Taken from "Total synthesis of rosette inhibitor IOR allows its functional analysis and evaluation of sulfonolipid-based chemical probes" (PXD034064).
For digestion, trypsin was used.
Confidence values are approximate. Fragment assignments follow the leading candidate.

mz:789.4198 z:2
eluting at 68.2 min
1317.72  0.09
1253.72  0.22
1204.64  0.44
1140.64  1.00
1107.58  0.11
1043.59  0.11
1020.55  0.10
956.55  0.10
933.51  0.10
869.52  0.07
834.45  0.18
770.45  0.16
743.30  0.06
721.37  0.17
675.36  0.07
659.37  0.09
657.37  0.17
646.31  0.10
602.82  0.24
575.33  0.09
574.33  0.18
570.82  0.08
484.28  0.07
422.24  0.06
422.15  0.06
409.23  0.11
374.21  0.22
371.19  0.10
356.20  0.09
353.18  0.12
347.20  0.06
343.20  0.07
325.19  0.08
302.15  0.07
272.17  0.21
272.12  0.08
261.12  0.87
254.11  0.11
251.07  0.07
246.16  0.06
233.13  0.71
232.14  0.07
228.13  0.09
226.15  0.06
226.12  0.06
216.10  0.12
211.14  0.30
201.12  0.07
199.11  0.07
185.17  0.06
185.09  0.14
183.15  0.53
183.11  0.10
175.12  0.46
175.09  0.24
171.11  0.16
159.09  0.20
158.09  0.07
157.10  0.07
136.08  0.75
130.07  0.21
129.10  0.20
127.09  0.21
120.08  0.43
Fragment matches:
175.12,y1
246.16,y2
347.20,y3
574.33,y6
721.37,y7
834.45,y8
933.51,y9
1020.55,y10
1107.58,y11
1204.64,y12
602.82,y12++
1317.72,y13
659.37,y13++
261.12,b2
374.21,b3
158.09,y1-NH3
657.37,y7-CH4SO
770.45,y8-CH4SO
869.52,y9-CH4SO
956.55,y10-CH4SO
1043.59,y11-CH4SO
1140.64,y12-CH4SO
570.82,y12-CH4SO++
1253.72,y13-CH4SO
356.20,b3-H2O
233.13,a2
157.10,internal PS-CO
171.11,internal AV
183.11,internal VT-H2O
183.15,internal PL-CO
185.09,internal PS
201.12,internal VT
211.14,internal PL
228.13,internal GAV
254.11,internal PSS-H2O
272.12,internal PSS
343.20,internal AVTA
371.19,internal PSSV
484.28,internal PSSVL
136.08,imm. Y
Suggested sequence: YPLPSSVLM[Oxidation]GAVTAR
Confidence in the match: 0.99
PTMs: oxidation on M9
Molecular formula: C70H116N18O21S
Precursor error: -2.1 ppm
Matched intensity: 74%
Backbone bonds with an ion: 11 of 14
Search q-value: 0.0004
From protein: Histidine biosynthesis trifunctional protein (PTSG_05145, F2UAM5)
Position in protein: 576-590